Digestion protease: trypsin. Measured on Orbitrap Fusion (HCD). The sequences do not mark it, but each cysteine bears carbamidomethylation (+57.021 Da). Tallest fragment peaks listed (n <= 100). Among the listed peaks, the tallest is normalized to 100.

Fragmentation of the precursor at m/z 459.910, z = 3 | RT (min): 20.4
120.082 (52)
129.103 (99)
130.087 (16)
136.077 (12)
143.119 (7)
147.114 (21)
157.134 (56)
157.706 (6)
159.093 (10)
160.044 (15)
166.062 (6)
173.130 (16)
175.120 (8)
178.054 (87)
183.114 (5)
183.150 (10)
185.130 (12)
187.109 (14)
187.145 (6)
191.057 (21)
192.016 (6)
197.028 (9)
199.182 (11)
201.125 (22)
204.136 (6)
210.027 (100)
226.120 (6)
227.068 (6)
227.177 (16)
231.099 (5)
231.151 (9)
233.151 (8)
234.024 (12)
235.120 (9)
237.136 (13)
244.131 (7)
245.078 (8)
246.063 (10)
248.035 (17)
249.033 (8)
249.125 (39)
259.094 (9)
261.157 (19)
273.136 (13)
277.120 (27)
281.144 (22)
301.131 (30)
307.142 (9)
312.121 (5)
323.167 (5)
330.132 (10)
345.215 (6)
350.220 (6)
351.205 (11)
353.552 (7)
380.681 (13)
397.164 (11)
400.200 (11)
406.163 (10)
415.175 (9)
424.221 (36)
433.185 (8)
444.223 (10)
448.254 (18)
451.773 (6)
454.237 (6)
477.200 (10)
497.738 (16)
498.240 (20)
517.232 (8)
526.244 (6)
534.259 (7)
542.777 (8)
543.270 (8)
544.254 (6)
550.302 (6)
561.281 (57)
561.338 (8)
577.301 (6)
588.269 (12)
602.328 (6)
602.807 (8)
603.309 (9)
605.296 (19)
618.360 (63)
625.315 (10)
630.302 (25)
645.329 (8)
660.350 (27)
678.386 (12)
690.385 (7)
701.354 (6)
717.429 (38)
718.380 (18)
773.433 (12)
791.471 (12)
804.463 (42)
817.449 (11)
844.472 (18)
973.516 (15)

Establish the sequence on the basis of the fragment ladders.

Precursor m/z = 459.910, charge = 3+, neutral mass = 1376.708 Da.

y-ion series, C-terminus onward, starting at 19.018 (water plus a proton):
y1 147.114: +128.096 = K
y2 261.157: +114.043 = N
y3 424.221: +163.064 = Y
y4 561.281: +137.060 = H
y5 660.350: +99.069 = V
y6 773.433: +113.083 = L/I
y7 844.472: +71.039 = A
y8 973.516: +129.044 = E
Last y ion to whole peptide (MH+): 404.20 = a gap, left open

b ladder, starting at 1.007 for a proton, read from the N-terminus:
b 534.259: +533.252 = a gap, left open
b 605.296: +71.037 = A
b 718.380: +113.084 = L/I
b 817.449: +99.069 = V

These steps get as far as {404.20}EALVHYNK, leaving the gaps open. L is written for L/I.

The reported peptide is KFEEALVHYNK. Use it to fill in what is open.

- KFE: calculated 404.206, observed 404.20
Total: 1376.709 Da calculated, 1376.708 Da from the precursor.

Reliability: 99%
Fragment annotation: Imm-F 120.082, y1-H2O+ 129.103, y1-NH3+ 130.087, Imm-Y 136.077, y1+ 147.114, y2-NH3+ 244.131, y2+ 261.157, y4++ 281.144, int. EEA-H2O 312.121, int. EEA 330.132, int. LVH 350.220, int. VHY 400.200, int. FEE 406.163, int. HYN 415.175, y3+ 424.221, parent-NH3+++ 454.237, int. FEEA 477.200, b4-NH3+ 517.232, b4+ 534.259, y9-H2O++ 542.777, y9-NH3++ 543.270, y4-NH3+ 544.254, y4+ 561.281, a5+ 577.301, b5-NH3+ 588.269, b5+ 605.296, y10++ 625.315, y5+ 660.350, a6+ 690.385, b6-NH3+ 701.354, b6+ 718.380, y6+ 773.433, b7+ 817.449, y7+ 844.472, y8+ 973.516